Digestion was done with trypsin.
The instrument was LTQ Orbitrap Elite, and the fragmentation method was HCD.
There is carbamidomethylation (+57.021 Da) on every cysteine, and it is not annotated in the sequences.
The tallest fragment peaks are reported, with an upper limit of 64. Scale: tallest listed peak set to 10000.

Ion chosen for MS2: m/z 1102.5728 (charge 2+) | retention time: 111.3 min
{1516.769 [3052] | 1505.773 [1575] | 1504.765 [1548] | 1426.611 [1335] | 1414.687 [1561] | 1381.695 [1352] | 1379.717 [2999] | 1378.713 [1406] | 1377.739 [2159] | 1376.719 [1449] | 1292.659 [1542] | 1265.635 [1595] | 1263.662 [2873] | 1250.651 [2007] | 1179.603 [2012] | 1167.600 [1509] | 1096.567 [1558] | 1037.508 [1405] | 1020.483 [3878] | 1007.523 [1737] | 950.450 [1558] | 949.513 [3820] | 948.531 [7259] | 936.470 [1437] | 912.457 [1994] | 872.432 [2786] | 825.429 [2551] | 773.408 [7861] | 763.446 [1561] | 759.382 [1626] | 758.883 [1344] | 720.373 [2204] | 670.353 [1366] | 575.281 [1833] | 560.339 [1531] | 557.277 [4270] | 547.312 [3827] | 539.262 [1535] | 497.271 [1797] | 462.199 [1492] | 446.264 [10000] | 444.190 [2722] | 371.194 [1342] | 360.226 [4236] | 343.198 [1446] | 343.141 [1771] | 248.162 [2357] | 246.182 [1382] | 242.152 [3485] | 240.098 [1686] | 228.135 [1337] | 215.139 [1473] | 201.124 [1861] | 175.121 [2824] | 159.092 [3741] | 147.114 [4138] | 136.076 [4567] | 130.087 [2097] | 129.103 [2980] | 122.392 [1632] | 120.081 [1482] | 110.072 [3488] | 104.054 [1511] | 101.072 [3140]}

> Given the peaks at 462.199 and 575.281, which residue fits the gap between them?
Measured gap 113.082 versus residue mass 113.084: a match to leucine or isoleucine (L/I).

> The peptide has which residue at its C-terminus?
The residue is lysine (K).

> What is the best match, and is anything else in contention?
SSWTLLHSIAATYPETPTTK (confidence 99%)

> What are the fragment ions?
{"y1": 147.114, "y2": 248.162, "y4": 446.264, "y5": 547.312, "y7": 773.408, "y8": 936.470, "y9": 1037.508, "y11": 1179.603, "y12": 1292.659, "y13": 1379.717, "y14": 1516.769, "y14 2+": 758.883, "b4": 462.199, "b5": 575.281, "b7": 825.429, "b8": 912.457, "b10": 1096.567, "b11": 1167.600, "y1-H2O": 129.103, "y1-NH3": 130.087, "y9-NH3": 1020.483, "b3-H2O": 343.141, "b4-H2O": 444.190, "b5-H2O": 557.277, "b6-H2O": 670.353, "b9-H2O": 1007.523, "b12-H2O": 1250.651, "internal SI": 201.124, "internal TL": 215.139, "internal SIAA": 343.198, "Imm-H": 110.072, "Imm-Y": 136.076, "Imm-W": 159.092, "y14 2+ iso1": 759.382}

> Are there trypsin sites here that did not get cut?
None were missed.

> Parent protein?
Sulfhydryl oxidase (ERV1, A0A1D8PSD6), residues 84 to 103.

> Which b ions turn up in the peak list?
b4, b5, b7, b8, b10 and b11.